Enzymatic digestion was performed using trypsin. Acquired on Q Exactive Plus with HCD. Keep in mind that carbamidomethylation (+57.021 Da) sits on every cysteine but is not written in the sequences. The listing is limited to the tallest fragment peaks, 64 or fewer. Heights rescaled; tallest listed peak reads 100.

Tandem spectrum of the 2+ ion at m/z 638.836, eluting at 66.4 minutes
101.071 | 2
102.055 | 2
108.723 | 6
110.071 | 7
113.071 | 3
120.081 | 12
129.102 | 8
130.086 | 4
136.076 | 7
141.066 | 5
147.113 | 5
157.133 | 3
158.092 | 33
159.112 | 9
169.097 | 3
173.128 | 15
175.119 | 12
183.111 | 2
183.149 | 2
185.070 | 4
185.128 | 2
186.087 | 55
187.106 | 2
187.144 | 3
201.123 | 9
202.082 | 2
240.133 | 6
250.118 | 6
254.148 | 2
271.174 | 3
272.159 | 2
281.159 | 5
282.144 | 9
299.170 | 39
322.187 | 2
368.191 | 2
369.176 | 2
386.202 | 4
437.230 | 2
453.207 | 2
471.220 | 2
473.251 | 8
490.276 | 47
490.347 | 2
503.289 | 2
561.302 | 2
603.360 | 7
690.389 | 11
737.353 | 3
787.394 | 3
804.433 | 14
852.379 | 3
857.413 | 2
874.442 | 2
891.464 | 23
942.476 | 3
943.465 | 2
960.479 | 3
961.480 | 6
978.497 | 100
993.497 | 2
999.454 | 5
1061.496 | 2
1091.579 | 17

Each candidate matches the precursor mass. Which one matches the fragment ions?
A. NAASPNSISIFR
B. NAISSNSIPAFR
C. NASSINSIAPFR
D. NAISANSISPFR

It's B: NAISSNSIPAFR. The b and y ion matches total 4 for A, 13 for B, 9 for C and 8 for D.

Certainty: 99%
Peaks accounted for:
mz,ion
175.119,y1
322.187,y2
490.276,y4
603.360,y5
690.389,y6
804.433,y7
891.464,y8
978.497,y9
1091.579,y10
186.087,b2
299.170,b3
386.202,b4
787.394,b8
473.251,y4-NH3
874.442,y8-NH3
437.230,y8-H2O++
960.479,y9-H2O
961.480,y9-NH3
281.159,b3-H2O
282.144,b3-NH3
368.191,b4-H2O
369.176,b4-NH3
158.092,a2
271.174,a3
157.133,internal-AI-CO
169.097,internal-PA
173.128,internal-IS-CO
183.111,internal-IS-H2O
185.128,internal-AI
201.123,internal-IS
202.082,internal-SN
254.148,internal-AIS-H2O
272.159,internal-AIS
120.081,immonium F